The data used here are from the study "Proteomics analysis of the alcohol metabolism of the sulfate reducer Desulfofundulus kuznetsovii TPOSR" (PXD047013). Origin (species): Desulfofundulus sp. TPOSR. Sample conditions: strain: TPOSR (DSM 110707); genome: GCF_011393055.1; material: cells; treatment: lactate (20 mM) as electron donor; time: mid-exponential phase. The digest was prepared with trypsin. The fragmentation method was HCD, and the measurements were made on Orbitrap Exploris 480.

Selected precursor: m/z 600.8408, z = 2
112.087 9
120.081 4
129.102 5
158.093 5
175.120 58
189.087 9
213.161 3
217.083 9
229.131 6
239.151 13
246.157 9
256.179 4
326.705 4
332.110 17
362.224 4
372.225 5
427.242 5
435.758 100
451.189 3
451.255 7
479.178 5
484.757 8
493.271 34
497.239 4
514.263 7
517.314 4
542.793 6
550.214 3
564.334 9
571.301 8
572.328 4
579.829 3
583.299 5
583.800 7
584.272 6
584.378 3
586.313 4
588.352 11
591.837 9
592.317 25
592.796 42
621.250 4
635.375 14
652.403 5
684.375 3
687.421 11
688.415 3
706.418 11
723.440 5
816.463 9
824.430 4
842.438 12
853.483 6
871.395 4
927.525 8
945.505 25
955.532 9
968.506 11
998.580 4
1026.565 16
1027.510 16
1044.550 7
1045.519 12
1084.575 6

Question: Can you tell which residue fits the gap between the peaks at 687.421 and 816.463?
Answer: The step is 129.042; glutamate (E) has residue mass 129.043 and matches it.

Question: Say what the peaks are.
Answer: 175.120: y1 | 246.157: y2 | 517.314: y5 | 588.352: y6 | 687.421: y7 | 816.463: y8 | 945.505: y9 | 256.179: b2 | 514.263: b4 | 684.375: b6 | 842.438: b8 | 955.532: b9 | 1026.565: b10 | 158.093: y1-17 | 229.131: y2-17 | 1084.575: y10-17 | 542.793: y10-17^2+ | 239.151: b2-17 | 497.239: b4-17 | 824.430: b8-18 | 591.837: precursor-18^2+ | 592.317: precursor-17^2+ | 112.087: imm(R-17)

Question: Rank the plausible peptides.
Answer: VREEVAASIAR 99%
Further peaks fit a co-eluting peptide: SEDFAALHRR (2+, m/z 601.31): 217.083: b2 | 332.110: b3 | 479.178: b4 | 652.403: y5 | 723.440: y6 | 871.395: b8 | 1027.510: b9